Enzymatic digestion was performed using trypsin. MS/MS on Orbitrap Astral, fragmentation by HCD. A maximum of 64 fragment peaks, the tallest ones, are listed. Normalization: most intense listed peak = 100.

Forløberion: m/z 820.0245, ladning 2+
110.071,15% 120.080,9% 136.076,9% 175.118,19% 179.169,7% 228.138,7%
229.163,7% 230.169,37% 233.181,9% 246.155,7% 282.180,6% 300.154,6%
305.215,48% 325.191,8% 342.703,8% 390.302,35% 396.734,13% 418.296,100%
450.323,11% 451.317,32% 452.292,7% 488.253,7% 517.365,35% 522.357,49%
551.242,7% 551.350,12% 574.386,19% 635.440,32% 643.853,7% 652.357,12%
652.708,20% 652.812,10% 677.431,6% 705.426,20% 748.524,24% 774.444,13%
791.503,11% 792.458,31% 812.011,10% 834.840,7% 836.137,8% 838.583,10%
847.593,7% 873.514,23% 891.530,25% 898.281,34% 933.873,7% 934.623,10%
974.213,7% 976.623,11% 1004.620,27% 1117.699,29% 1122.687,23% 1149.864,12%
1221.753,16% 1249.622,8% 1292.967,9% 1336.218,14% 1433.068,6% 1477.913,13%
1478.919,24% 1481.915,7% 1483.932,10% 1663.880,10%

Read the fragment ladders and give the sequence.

The precursor at m/z 820.0245 with charge 2+ has a neutral mass of 1638.034 Da.

y ladder, read from the C-terminal end, beginning with water plus a proton (19.018):
y1 451.317: +432.299 = K(+304.21)
y2 522.357: +71.040 = A
y3 635.440: +113.083 = L/I
y4 748.524: +113.084 = L/I
y5 847.593: +99.069 = V
y6 934.623: +87.030 = S
y8 1122.687: +188.064 = a gap (could be G + M, or S + T, in either order)
y9 1221.753: +99.066 = V
Difference between MH+ and the last y ion: 417.29 = L/I with the terminal +304.21

In the b series, reading runs from the N-terminus and begins at a proton (1.007):
b1 418.296: +417.289 = L/I with the terminal +304.21
b2 517.365: +99.069 = V
b3 574.386: +57.021 = G
b4 705.426: +131.040 = M
b5 792.458: +87.032 = S
b6 891.530: +99.072 = V
b7 1004.620: +113.090 = L/I
b8 1117.699: +113.079 = L/I
Last b ion to MH+ minus water: 503.33 = a gap (could be A + K(+304.21), in either order)

The match is the peptide [TMTpro]-LVGMSVLLAK[TMTpro]. Its calculated mass is 1638.040 Da. The mass differences alone cannot distinguish L from I.

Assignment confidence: very high, 99%
Peak annotations: 305.215 = tag ion, 390.302 = a1, 418.296 = b1, 451.317 = y1, 517.365 = b2, 522.357 = y2, 574.386 = b3, 635.440 = y3, 677.431 = a4, 705.426 = b4, 748.524 = y4, 774.444 = b5-H2O, 792.458 = b5, 847.593 = y5, 873.514 = b6-H2O, 891.530 = b6, 934.623 = y6, 976.623 = a7, 1004.620 = b7, 1117.699 = b8, 1122.687 = y8, 1221.753 = y9